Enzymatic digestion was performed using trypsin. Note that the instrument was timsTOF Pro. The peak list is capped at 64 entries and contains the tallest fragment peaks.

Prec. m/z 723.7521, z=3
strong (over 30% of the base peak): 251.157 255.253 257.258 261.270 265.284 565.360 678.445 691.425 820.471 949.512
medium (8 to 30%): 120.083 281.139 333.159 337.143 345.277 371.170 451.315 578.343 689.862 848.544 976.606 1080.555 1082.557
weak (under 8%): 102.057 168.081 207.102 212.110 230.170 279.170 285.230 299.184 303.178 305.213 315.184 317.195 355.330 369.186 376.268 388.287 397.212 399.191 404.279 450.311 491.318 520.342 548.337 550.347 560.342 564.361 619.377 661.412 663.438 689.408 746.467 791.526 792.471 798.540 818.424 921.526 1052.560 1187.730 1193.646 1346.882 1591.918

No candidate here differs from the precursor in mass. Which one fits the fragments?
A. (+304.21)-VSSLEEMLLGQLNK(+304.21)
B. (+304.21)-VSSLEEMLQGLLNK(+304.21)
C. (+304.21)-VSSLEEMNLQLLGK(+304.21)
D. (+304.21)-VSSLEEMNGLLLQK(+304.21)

Final answer: B, (+304.21)-VSSLEEMLQGLLNK(+304.21).

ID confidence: high, 99%
Fragment annotation: intact tag (305.213), b1 (404.279), y1 (451.315), b2 (491.318), y2-NH3 (548.337), a3 (550.347), b3-H2O (560.342), y2 (565.360), b3 (578.343), y3-NH3 (661.412), y3 (678.445), b4 (691.425), y4 (791.526), a5 (792.471), b5 (820.471), y5 (848.544), b6 (949.512), y6 (976.606), a7 (1052.560), b7 (1080.555), b8 (1193.646), y11 (1591.918)